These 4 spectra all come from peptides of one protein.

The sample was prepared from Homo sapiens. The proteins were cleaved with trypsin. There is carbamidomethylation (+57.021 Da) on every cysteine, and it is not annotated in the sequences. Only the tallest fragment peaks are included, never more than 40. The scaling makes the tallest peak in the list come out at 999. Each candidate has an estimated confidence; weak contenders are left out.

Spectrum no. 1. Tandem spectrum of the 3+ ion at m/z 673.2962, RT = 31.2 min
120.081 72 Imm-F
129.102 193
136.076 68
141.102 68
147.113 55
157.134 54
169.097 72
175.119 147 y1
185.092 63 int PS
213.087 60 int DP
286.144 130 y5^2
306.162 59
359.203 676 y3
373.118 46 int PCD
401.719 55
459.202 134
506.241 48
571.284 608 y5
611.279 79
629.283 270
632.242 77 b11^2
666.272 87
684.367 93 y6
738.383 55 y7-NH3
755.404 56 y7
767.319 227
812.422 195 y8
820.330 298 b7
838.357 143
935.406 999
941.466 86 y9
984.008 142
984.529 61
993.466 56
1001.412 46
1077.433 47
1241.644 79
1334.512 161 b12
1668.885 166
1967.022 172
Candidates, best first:
  KFDGPCDPCQ(deam)GALPDPSR [0.99]

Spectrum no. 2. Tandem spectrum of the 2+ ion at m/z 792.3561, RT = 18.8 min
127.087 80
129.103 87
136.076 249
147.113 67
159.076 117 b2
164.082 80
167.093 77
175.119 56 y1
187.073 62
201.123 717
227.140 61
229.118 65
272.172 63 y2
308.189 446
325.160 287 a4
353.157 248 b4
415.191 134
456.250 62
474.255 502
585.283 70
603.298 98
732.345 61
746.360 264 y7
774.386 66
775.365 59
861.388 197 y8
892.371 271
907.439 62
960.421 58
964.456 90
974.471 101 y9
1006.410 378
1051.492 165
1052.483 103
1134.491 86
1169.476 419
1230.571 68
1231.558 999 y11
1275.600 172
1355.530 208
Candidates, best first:
  ASGHPCLN(deam)GASCVPR [0.99]

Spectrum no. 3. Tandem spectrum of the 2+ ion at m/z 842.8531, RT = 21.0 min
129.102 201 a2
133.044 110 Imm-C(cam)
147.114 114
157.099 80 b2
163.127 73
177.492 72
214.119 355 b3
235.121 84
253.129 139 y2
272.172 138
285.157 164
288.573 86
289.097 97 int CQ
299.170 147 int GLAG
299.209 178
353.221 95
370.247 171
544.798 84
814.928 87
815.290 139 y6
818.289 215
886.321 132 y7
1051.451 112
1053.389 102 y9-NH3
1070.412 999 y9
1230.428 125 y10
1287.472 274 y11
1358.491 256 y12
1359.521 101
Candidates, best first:
  GVGLAGCPSACQCNPH [0.99]

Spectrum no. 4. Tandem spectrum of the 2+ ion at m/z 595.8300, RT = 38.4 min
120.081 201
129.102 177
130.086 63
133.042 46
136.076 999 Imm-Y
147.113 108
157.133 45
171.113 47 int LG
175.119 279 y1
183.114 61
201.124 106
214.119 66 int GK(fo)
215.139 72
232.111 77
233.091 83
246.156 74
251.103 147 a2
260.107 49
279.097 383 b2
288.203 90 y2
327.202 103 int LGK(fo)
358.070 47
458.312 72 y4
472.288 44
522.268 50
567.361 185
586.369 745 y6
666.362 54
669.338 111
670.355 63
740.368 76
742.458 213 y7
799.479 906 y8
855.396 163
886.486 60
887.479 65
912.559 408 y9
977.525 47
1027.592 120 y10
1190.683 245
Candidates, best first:
  YDLGK(fo)GAAVIR [0.90]

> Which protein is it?
Agrin (AGRN, O00468).